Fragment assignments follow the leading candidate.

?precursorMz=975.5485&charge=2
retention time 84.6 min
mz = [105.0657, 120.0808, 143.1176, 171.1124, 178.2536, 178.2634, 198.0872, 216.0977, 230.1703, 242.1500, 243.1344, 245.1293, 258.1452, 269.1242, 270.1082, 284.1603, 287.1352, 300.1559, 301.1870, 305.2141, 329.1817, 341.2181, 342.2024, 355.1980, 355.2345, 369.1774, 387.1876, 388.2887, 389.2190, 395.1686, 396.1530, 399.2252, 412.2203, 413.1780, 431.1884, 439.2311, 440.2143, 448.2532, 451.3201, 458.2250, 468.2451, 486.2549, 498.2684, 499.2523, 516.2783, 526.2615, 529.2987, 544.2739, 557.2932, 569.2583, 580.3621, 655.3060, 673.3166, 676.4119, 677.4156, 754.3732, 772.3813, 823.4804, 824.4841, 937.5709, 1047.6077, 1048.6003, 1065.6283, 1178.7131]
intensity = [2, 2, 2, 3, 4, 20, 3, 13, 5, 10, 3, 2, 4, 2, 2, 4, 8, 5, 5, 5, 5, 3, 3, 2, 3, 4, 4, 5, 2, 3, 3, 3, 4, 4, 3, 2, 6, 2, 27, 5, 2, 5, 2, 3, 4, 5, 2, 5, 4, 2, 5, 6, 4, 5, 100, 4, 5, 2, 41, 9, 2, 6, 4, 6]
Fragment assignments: 451.3201 (y1); 580.3621 (y2); 677.4156 (y3); 824.4841 (y4); 937.5709 (y5); 1065.6283 (y6); 1178.7131 (y7); 216.0977 (b2); 287.1352 (b3); 431.1884 (b5); 544.2739 (b6); 673.3166 (b7); 772.3813 (b8); 1047.6077 (y6-H2O); 1048.6003 (y6-NH3); 823.4804 (y12-H2O++); 198.0872 (b2-H2O); 269.1242 (b3-H2O); 270.1082 (b3-NH3); 413.1780 (b5-H2O); 526.2615 (b6-H2O); 655.3060 (b7-H2O); 754.3732 (b8-H2O); 516.2783 (a6); 143.1176 (GI-CO internal); 171.1124 (GI internal); 242.1500 (IQ internal); 243.1344 (IE internal); 245.1293 (FP internal); 258.1452 (SGI internal); 300.1559 (GIE internal); 329.1817 (ASGI internal); 341.2181 (VIQ internal); 342.2024 (IEV internal); 355.2345 (IQL internal); 387.1876 (SGIE internal); 389.2190 (QLF internal); 399.2252 (GIEV internal); 120.0808 (imm. F); 305.2141 (intact tag)
Likeliest peptide: SQASGIEVIQLFPEK[+304.2071]
Confidence: firm
Modifications: a TMTpro tag on K15; Theoretical neutral mass: 1949.0794 Da; Precursor mass error: +1.5 ppm; Share of listed intensity explained: 76%; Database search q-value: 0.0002; Protein match: Apoptosis-inducing factor 1, mitochondrial (Aifm1, Q9Z0X1); Protein positions: 322-336; Species: Mus musculus; Observed mass: 1949.082 Da

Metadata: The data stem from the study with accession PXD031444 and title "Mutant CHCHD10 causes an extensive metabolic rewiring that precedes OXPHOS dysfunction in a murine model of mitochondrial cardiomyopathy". Material from Mus musculus was analysed. Conditions of this sample: material: heart. Protease for the digest: trypsin. Mass spectrometer Orbitrap Fusion Lumos, fragmentation HCD.